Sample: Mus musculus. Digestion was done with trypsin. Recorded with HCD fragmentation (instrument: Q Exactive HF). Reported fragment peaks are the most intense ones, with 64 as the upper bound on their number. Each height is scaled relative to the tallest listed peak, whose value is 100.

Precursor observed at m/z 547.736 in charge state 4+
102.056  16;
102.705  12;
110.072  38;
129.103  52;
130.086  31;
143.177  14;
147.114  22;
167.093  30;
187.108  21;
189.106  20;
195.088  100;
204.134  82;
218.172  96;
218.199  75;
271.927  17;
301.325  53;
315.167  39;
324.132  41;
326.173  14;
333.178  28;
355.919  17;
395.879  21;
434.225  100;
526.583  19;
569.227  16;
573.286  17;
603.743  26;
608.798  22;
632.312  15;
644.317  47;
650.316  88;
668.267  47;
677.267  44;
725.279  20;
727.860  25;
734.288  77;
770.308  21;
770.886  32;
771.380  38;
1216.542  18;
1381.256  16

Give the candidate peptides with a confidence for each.
GHETSGNTDHSTENACLTEGK
Posterior probability: 99%

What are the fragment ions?
195.09 b2; 434.23 y4; 650.32 y6; 204.13 y2; 734.29 b14++; 129.10 y1-H2O; 668.27 b13-H2O++; 677.27 b13++; 324.13 b3; 315.17 y3-H2O; 110.07 immonium H; 130.09 y1-NH3; 167.09 y3++; 333.18 y3; 603.74 b12-H2O++; 147.11 y1; 187.11 y2-NH3; 725.28 b14-H2O++; 569.23 b6; 102.06 immonium E; 632.31 y6-H2O

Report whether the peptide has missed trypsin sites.
None were missed.

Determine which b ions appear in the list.
b2, b3, b6, b13 and b14.